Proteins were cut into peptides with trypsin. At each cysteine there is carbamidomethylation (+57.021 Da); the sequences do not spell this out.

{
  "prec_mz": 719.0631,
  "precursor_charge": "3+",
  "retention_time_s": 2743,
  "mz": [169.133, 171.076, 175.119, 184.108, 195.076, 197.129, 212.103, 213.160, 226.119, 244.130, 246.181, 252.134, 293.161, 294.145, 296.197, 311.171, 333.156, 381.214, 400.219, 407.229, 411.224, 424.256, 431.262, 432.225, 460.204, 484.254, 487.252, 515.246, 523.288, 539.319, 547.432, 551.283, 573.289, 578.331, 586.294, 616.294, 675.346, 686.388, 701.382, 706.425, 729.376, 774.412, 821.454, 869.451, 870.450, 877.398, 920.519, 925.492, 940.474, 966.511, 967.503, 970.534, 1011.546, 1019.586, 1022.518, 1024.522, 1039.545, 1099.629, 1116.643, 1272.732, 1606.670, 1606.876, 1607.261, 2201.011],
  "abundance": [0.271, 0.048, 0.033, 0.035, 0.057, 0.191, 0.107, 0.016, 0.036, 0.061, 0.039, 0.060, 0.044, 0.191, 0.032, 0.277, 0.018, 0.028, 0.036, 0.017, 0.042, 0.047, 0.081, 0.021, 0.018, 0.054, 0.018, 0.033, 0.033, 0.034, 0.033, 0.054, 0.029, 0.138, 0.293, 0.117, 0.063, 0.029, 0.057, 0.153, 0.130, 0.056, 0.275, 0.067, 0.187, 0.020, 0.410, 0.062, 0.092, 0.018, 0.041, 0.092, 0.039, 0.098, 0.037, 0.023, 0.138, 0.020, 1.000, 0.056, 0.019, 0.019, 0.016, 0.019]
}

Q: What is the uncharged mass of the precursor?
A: That works out to 2154.167 Da: (m/z − 1.00728) × 3.

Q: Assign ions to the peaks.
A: 246.181 y2, 431.262 y4, 578.331 y5, 706.425 y6, 821.454 y7, 920.519 y8, 1019.586 y9, 1116.643 y10, 1272.732 y12, 212.103 b2, 311.171 b3, 424.256 b4, 940.474 b9, 1039.545 b10, 195.076 b2-NH3, 293.161 b3-H2O, 294.145 b3-NH3, 407.229 b4-NH3, 1022.518 b10-NH3, 184.108 a2, 1011.546 a10, 169.133 int(PV-CO), 197.129 int(PV), 213.160 int(VI), 244.130 int(DK), 296.197 int(VPV), 333.156 int(FGQ), 400.219 int(KDGV), 411.224 int(PVVD), 432.225 int(FGQV), 460.204 int(TDKD), 539.319 int(PVVDK), 686.388 int(PVVDKF)

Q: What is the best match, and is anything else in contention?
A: NPVITDKDGVPVVDKFGQVK (99%)

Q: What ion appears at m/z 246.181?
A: The peak at m/z 246.181 is y2: the last 2 residues (VK), charge 1+.